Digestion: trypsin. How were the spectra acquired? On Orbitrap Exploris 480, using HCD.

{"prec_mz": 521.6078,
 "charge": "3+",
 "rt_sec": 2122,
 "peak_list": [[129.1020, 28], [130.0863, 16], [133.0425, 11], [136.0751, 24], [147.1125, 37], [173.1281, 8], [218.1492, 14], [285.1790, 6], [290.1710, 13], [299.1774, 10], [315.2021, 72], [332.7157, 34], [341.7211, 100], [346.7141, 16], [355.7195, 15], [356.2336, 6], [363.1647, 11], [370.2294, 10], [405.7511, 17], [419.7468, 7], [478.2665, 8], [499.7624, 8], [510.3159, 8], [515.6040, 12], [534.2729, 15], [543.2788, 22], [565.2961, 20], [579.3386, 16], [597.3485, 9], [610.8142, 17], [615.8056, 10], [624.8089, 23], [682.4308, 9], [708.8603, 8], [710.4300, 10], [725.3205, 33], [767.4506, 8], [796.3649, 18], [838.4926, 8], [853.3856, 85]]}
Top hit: ARKPGSIGAC(+57.02)SYPAK [firm]
Molecular formula: C67H111N21O20S; Calculated monoisotopic mass: 1561.8035 Da; Error: -1.2 ppm
Annotation:
ion	m/z
y1-H2O	129.1020
y1-NH3	130.0863
Imm-C(cam)	133.0425
Imm-Y	136.0751
y1	147.1125
y2	218.1492
b6-H2O^2	290.1710
b6^2	299.1774
y3	315.2021
b7-H2O^2	346.7141
b7^2	355.7195
y6^2	363.1647
b9^2	419.7468
y4	478.2665
b10^2	499.7624
b5	510.3159
prec-H2O^3	515.6040
b11-H2O^2	534.2729
b11^2	543.2788
y5	565.2961
b6-H2O	579.3386
b6	597.3485
b12-H2O^2	615.8056
b12^2	624.8089
a7	682.4308
b14^2	708.8603
b7	710.4300
y6	725.3205
b8	767.4506
y7	796.3649
b9	838.4926
y8	853.3856